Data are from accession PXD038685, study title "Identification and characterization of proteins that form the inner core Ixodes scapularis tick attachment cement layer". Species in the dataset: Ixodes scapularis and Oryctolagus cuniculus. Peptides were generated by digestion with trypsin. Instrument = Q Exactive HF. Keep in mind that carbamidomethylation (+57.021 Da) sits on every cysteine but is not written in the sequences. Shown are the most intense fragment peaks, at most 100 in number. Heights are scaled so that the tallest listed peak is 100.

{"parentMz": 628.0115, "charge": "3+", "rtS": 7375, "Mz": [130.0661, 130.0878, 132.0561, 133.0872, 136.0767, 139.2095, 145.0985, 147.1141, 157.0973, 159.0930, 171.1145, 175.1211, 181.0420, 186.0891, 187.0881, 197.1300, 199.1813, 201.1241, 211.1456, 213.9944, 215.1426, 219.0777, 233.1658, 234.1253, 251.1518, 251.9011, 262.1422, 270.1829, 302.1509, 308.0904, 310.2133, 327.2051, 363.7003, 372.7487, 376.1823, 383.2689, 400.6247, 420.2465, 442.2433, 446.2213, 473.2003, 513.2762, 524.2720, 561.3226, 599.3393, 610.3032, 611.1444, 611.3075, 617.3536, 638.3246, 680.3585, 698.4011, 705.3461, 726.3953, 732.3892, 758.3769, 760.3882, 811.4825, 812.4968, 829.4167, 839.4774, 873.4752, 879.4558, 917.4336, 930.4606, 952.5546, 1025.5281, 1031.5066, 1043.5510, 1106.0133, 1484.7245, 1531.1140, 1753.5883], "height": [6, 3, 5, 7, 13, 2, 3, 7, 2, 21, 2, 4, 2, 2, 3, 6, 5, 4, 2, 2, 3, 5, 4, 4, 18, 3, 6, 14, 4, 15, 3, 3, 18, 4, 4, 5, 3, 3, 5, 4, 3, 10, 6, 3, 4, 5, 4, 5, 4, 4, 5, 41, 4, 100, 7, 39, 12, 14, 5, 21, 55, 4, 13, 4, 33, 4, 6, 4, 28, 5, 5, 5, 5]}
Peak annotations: 726.3953 b7, 839.4774 b8, 698.4011 a7, 758.3769 y6, 930.4606 y8, 1043.5510 y9, 829.4167 y7, 363.7003 b7^2, 811.4825 a8, 136.0767 Imm-Y, 513.2762 b5, 147.1141 y1, 262.1422 y2, 197.1300 internal LT-H2O, 1025.5281 y9-H2O, 524.2720 y4, 442.2433 b4, 611.3075 y5, 610.3032 b6-NH3, 952.5546 b9, 420.2465 b8^2, 327.2051 internal NVI, 215.1426 internal LT, 130.0878 y1-NH3, 171.1145 internal VA, 186.0891 internal AN
Candidate: RGEVANVILTAFSYVDK (prob. 99%)
Calculated mass: 1880.9996 Da
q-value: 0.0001
From protein: Putative alpha-macroglobulin (A0A4D5RM39)
Location: 898-914
Taxon: Ixodes scapularis
Observed mass: 1881.013 Da
Residues the ladder does not order: R1-V4, N6-V7, Y14-V15